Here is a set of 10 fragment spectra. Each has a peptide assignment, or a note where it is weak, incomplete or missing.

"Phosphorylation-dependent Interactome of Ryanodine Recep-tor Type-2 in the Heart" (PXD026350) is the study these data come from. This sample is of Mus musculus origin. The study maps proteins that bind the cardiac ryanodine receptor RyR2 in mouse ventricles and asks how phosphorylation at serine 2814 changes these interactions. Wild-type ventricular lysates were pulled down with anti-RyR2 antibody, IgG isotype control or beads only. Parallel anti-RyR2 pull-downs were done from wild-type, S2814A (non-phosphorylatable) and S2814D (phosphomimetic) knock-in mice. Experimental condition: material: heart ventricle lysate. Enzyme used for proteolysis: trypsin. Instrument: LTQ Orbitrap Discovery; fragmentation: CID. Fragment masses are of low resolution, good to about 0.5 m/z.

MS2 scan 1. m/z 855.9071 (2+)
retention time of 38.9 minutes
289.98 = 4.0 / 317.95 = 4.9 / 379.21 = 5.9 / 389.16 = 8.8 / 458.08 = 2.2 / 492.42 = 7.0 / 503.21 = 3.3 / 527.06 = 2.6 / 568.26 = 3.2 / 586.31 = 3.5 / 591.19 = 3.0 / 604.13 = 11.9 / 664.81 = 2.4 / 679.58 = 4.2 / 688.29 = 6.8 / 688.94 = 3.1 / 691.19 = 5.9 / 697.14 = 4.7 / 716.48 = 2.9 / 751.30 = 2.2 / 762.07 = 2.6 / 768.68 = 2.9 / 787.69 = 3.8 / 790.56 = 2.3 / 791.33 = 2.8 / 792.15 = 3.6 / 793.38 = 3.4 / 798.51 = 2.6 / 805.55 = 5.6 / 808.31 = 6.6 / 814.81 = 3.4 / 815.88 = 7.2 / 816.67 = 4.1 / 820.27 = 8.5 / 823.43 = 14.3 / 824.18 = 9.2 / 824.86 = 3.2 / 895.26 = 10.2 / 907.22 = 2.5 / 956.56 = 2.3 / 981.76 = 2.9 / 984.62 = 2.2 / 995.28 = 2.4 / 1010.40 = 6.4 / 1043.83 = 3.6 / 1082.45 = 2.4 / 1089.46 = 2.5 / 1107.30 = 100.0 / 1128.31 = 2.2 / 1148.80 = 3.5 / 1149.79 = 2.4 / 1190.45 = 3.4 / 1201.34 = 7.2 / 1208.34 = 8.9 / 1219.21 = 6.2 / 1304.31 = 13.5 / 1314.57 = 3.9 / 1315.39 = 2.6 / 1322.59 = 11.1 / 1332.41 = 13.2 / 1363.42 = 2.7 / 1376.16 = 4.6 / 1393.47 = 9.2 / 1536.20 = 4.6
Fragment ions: y3 +GM[+15.9949]R at 379.21, y5 +VL at 591.19, y6 +C[+57.0215] at 751.30, y7 +G at 808.31, y8 +S at 895.26, y9 +D at 1010.40, y10 +P at 1107.30, y11 +T at 1208.34, y12 +N at 1322.59, y13 +A at 1393.47, y13(2+) at 697.14, b2 +[+57.0215]-IF at 317.95, b3 +A at 389.16, b4 +N at 503.21, b5 +T at 604.13, b11 at 1219.21, b12 +L at 1332.41, y7-NH3 at 791.33, y10-H2O at 1089.46, y11-H2O at 1190.45, b5-H2O at 586.31, b11-H2O at 1201.34, b12-H2O at 1314.57, a2 at 289.98, y12-H2O or a12 at 1304.31
Proposed sequence: [+57.0215]-IFANTPDSGC[+57.0215]VLGM[+15.9949]R
Est. probability: 0.70
Close rivals: none

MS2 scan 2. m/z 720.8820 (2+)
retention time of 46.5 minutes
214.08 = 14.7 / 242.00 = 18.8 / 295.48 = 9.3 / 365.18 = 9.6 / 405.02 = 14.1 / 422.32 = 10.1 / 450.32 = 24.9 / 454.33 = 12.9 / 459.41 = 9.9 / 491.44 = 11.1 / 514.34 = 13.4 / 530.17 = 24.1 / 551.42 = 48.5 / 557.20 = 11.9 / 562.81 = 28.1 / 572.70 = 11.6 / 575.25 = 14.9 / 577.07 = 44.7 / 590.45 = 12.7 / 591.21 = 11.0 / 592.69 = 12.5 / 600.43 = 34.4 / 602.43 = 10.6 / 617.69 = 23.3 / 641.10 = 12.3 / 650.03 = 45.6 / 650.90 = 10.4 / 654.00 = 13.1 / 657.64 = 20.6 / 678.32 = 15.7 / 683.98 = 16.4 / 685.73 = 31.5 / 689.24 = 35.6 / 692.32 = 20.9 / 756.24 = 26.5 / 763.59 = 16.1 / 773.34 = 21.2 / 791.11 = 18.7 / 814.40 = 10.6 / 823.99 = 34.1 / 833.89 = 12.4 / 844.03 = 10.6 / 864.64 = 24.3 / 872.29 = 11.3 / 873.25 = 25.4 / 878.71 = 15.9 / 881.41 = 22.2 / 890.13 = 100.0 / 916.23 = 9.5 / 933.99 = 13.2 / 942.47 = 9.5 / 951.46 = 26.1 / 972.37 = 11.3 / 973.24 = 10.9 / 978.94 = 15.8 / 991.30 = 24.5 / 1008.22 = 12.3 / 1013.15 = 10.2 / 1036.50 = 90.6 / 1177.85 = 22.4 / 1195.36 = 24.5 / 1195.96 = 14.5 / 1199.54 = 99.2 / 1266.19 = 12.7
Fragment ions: y4 at 450.32, y5 +T at 551.42, y6 +V at 650.03, y10 at 1036.50, y11 +Y at 1199.54, y11(2+) at 600.43, b2 +[+57.0215]-AL at 242.00, b3 +Y at 405.02, b5 +GD at 577.07, b6 +T at 678.32, b7 +L at 791.11, b8 +V at 890.13, b9 +T at 991.30, b11 +GF at 1195.36, b7-H2O at 773.34, b8-H2O at 872.29, a2 at 214.08, y6 iso1 at 650.90
Proposed sequence: [+57.0215]-ALYGDTLVTGFAR
Est. probability: 0.75
Close rivals: none

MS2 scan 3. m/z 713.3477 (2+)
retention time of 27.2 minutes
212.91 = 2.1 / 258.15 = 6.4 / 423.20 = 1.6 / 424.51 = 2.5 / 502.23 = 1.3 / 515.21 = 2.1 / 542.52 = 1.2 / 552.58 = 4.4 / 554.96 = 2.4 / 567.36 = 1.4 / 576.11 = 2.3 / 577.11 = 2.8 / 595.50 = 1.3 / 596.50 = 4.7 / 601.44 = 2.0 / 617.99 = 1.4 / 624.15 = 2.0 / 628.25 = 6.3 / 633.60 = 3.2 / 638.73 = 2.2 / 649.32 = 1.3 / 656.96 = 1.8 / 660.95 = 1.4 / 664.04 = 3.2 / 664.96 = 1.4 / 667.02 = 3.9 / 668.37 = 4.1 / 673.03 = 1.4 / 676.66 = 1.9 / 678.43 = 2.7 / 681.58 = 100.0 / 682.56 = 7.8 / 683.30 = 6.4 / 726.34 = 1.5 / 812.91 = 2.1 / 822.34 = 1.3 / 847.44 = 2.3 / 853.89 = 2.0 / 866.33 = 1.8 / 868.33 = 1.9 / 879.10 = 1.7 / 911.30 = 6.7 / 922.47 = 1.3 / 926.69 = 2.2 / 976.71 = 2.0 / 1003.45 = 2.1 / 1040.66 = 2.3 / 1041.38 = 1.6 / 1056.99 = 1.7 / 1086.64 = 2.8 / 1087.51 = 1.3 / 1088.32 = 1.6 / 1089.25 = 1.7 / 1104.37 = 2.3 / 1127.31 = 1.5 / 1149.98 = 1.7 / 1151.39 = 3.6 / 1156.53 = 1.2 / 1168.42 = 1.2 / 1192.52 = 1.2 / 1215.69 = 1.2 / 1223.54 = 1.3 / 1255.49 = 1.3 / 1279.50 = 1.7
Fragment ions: y7 at 911.30, y8 +E at 1040.66, y10(2+) +SQ at 628.25, b4 at 515.21, b8 at 1003.45, y9-NH3 at 1151.39, b6-NH3 at 683.30
Proposed sequence: [+57.0215]-ISQEGQRM[+15.9949]FEK
Est. probability: 0.85
Close rivals: none
Backbone bonds with an ion: 4 of 10 | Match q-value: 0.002 | Stretches of unproven order: S2-Q3, G5-M8, F9-K11

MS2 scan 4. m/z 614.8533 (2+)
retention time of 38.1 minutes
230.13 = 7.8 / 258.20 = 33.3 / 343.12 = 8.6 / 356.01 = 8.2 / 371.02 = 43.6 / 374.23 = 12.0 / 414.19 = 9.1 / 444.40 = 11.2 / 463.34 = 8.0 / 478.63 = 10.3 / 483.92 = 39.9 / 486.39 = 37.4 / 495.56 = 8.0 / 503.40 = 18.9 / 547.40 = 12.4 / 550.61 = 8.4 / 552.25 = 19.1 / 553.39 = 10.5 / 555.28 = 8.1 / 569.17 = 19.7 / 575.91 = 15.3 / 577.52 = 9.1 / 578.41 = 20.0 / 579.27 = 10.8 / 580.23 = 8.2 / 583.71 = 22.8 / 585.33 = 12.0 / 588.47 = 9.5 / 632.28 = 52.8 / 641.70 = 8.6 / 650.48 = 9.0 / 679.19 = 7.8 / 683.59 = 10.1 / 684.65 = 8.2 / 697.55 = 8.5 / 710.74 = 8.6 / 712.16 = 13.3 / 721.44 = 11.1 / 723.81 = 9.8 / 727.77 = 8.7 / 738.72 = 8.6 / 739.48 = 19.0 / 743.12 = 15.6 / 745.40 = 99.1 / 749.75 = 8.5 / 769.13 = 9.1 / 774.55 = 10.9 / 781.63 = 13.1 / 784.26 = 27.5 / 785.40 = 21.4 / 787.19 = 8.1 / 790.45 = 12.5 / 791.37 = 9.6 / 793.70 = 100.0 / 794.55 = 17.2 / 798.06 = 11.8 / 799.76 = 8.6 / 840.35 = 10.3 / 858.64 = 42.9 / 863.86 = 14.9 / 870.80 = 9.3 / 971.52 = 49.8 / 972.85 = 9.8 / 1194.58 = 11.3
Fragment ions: y3 +AKR at 374.23, y4 +E at 503.40, y5 +E at 632.28, y6 +L at 745.40, y7 +L at 858.64, y8 +L at 971.52, y8(2+) at 486.39, b2 +[+57.0215]-AE at 258.20, b3 +L at 371.02, a2 at 230.13, a3 at 343.12
Proposed sequence: [+57.0215]-AELLLEEAKR
Est. probability: 0.60
Close rivals: AE[+57.0215]LLLEEAKR (confidence 0.15)
The site of the modification is ambiguous.

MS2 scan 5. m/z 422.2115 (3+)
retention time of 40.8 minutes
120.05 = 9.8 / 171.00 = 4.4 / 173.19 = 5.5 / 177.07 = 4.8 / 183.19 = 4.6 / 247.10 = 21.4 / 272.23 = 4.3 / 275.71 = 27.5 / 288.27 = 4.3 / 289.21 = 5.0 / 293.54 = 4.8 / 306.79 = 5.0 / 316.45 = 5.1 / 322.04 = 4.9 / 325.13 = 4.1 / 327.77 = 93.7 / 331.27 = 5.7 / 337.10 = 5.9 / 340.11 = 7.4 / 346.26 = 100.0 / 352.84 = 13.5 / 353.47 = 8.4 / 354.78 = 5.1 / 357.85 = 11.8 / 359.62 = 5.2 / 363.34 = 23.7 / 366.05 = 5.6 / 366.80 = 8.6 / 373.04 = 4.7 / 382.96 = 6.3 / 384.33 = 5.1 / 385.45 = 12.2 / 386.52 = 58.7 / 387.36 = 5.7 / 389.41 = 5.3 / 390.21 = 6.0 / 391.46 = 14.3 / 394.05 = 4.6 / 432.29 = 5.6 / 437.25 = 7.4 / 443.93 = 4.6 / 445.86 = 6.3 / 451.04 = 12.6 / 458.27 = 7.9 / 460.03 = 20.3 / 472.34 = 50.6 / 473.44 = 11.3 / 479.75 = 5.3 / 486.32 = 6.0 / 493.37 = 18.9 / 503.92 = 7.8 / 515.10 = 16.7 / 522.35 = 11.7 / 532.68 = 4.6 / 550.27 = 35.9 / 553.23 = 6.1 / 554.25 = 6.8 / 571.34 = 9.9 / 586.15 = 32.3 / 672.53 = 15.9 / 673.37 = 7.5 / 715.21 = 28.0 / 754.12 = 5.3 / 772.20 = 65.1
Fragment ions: y3 +GNR at 346.26, y4(2+) +F at 247.10, y5 +G at 550.27, y5(2+) at 275.71, y6(2+) +E at 340.11, b1 +[+57.0215]-L at 171.00, b4 +C[+57.0215]LA at 515.10, b5 +A at 586.15, b5(2+) at 293.54, b6 +E at 715.21, b7 +G at 772.20, b7(2+) at 386.52, b8(2+) +F at 460.03, y7-H2O(2+) at 366.80, b8-H2O(2+) at 451.04, imm F at 120.05
Proposed sequence: [+57.0215]-LC[+57.0215]LAAEGFGNR
Est. probability: 0.90
Close rivals: none
Backbone bonds with an ion: 6 of 10 | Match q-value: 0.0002 | Stretches of unproven order: C2-A4, G9-R11

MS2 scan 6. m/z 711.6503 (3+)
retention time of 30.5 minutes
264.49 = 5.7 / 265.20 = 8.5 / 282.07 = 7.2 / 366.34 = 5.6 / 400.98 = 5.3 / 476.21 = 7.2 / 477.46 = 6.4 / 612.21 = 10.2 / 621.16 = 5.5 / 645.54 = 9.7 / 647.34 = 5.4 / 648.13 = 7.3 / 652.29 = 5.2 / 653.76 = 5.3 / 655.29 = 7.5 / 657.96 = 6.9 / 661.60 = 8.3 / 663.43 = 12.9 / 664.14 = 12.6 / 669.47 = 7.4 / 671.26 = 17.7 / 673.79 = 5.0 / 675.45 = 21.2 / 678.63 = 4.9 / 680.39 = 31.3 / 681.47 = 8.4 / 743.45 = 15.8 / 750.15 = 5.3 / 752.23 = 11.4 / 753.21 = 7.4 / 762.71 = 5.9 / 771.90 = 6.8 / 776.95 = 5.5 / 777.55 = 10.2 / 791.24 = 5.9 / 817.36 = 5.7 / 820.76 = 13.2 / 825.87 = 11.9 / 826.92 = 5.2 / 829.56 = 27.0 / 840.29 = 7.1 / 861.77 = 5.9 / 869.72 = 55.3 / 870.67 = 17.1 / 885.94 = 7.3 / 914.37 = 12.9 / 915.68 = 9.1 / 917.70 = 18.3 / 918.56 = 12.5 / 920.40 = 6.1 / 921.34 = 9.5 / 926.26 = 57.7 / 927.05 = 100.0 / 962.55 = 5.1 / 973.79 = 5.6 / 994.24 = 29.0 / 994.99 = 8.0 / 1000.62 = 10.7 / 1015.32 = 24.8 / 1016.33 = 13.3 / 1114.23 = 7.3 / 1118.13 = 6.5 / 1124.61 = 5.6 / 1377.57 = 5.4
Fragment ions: y4 at 476.21, y6 +GD at 648.13, y7 +E at 777.55, y8 +H at 914.37, y9 +T at 1015.32, y13(2+) at 752.23, y14(2+) +F at 825.87, y15(2+) +S at 869.72, y16(2+) +N at 926.26, y17(2+) +H at 994.99, b2 +[+57.0215]-SH at 282.07, b13(2+) at 771.90, b14(2+) +D at 829.56, b17(2+) +TVE at 994.24, b16-H2O(2+) at 920.40, b5-H2O or y16-H2O(3+) at 612.21, b12(2+) or y13-H2O(2+) at 743.45, b14-NH3(2+) or b14-H2O(2+) at 820.76, y9 iso1 at 1016.33
Proposed sequence: [+57.0215]-SHNSFTC[+57.0215]QVTHEGDTVEK
Est. probability: 0.50
Close rivals: SH[+57.0215]NSFTC[+57.0215]QVTHEGDTVEK (confidence 0.35)
The site of the modification is ambiguous.

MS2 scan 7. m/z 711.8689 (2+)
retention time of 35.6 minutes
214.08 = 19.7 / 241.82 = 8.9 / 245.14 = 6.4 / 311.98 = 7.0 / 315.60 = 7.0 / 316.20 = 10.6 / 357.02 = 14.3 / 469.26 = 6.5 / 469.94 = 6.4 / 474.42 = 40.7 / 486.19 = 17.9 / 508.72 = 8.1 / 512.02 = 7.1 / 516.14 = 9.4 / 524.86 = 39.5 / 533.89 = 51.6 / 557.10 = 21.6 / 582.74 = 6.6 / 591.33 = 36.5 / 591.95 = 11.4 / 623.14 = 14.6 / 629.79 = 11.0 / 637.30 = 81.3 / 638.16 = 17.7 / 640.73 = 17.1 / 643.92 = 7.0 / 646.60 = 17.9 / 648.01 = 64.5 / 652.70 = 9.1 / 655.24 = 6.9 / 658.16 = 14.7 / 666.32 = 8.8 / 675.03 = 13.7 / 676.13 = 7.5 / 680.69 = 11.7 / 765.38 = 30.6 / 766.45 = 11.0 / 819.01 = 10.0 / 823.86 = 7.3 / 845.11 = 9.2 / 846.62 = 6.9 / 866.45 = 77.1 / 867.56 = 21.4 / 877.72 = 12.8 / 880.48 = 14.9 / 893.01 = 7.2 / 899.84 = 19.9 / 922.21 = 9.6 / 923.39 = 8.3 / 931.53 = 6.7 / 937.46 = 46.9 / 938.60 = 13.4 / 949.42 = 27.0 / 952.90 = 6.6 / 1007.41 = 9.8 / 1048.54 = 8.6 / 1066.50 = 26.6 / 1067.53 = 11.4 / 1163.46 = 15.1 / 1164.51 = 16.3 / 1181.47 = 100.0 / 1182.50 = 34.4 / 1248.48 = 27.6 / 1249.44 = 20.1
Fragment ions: y4 at 474.42, y5 +Y at 637.30, y6 +K at 765.38, y7 +T at 866.45, y8 +A at 937.46, y8(2+) at 469.26, y9 +E at 1066.50, y9(2+) at 533.89, y10 +D at 1181.47, y10(2+) at 591.33, y11(2+) +L at 648.01, b3 +[+57.0215]-ALD at 357.02, b4 +E at 486.19, b5 +A at 557.10, b6 +T at 658.16, b8 +KY at 949.42, b11 +ALD at 1248.48, y9-H2O at 1048.54, y9-H2O(2+) at 524.86, y10-NH3 at 1164.51, b8-H2O at 931.53, a2 at 214.08, y5 iso1 at 638.16, y6 iso1 at 766.45, y7 iso1 at 867.56, y8 iso1 at 938.60, y9 iso1 at 1067.53, y10 iso1 at 1182.50, b11 iso1 at 1249.44
Proposed sequence: [+57.0215]-ALDEATKYALDR
Est. probability: 0.70
Close rivals: none

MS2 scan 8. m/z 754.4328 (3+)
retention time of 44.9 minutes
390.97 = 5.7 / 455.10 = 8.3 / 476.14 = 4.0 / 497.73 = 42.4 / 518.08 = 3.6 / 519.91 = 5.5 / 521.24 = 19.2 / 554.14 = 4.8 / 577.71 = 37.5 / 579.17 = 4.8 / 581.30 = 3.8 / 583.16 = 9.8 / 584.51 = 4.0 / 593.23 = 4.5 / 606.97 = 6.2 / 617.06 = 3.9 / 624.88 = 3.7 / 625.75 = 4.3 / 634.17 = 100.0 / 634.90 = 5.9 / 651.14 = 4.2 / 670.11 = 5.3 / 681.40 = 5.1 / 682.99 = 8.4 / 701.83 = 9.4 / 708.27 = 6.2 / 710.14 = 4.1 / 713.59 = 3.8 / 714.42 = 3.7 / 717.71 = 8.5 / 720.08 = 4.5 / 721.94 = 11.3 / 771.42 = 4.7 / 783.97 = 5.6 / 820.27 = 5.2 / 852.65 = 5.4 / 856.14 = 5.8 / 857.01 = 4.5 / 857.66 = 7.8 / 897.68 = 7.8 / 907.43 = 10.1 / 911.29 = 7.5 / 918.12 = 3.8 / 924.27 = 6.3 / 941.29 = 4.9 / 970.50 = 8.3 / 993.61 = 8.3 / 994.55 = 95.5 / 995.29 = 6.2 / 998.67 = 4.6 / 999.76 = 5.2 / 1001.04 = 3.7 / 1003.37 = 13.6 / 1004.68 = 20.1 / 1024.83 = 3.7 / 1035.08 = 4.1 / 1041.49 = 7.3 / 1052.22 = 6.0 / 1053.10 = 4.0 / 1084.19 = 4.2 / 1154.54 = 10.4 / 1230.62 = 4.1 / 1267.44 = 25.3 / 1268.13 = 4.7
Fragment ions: y9 at 994.55, y9(2+) at 497.73, b9 at 1041.49, b9(2+) at 521.24, b10 +I at 1154.54, b10(2+) at 577.71, b11 +L at 1267.44, b11(2+) at 634.17, b12(2+) +P at 682.99, a4 at 455.10
Proposed sequence: [+57.0215]-GLVRAPQVYILPPPAEQLSR
Est. probability: 0.35
Close rivals: none

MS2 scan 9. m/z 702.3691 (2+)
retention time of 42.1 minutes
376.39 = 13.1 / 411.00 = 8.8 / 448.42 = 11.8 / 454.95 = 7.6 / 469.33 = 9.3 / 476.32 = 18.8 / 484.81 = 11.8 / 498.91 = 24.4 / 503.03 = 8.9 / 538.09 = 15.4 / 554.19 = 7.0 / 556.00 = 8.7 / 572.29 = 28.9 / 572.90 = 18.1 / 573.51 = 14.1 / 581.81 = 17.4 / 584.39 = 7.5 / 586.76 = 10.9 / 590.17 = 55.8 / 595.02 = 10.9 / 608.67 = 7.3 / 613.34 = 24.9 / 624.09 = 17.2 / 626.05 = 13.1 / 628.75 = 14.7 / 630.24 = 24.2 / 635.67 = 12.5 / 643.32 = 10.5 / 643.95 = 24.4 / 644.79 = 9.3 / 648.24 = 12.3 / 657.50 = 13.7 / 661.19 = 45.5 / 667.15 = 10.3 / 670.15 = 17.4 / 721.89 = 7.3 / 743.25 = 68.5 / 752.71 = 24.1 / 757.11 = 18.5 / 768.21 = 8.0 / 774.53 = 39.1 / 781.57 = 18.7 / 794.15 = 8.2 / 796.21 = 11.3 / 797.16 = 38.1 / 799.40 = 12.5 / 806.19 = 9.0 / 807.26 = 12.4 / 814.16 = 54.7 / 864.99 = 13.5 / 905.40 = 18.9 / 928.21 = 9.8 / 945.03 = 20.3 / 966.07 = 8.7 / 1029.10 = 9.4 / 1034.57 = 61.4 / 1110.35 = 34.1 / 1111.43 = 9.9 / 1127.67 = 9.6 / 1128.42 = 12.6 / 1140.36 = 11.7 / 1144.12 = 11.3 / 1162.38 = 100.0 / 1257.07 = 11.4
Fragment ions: y4 at 476.32, y5 +N at 590.17, y6 +A at 661.19, y7 +L at 774.53, y8 +M at 905.40, y9 +E at 1034.57, y10 +Q at 1162.38, y10(2+) at 581.81, b5 at 630.24, b6 +L at 743.25, b7 +A at 814.16, b8 +N at 928.21, b10 +TV at 1128.42, b7-H2O at 796.21, b10-H2O at 1110.35
Proposed sequence: [+57.0215]-ALQEMLANTVEK
Est. probability: 0.70
Close rivals: none

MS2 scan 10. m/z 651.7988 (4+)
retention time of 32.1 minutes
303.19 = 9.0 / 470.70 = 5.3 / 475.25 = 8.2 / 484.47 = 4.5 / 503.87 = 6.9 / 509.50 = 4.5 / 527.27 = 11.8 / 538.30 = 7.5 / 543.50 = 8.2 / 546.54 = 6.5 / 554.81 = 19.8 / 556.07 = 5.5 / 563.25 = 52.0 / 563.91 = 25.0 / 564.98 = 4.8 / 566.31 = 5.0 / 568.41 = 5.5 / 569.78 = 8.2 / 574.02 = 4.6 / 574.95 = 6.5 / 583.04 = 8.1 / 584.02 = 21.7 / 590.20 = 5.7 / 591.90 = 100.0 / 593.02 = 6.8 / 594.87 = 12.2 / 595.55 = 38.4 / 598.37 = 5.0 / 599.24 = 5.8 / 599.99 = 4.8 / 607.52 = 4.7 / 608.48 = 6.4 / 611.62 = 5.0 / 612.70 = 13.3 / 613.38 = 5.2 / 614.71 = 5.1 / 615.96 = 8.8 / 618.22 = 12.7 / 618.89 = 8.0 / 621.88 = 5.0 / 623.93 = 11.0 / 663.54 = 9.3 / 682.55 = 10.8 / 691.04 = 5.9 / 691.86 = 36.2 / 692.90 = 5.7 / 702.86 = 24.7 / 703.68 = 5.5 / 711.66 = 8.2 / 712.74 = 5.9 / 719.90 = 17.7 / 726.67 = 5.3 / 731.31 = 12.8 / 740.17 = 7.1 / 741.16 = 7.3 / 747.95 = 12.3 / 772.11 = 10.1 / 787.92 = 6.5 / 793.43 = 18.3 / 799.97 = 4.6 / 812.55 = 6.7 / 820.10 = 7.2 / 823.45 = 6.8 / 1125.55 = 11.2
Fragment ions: no assignments
Proposed sequence: unassigned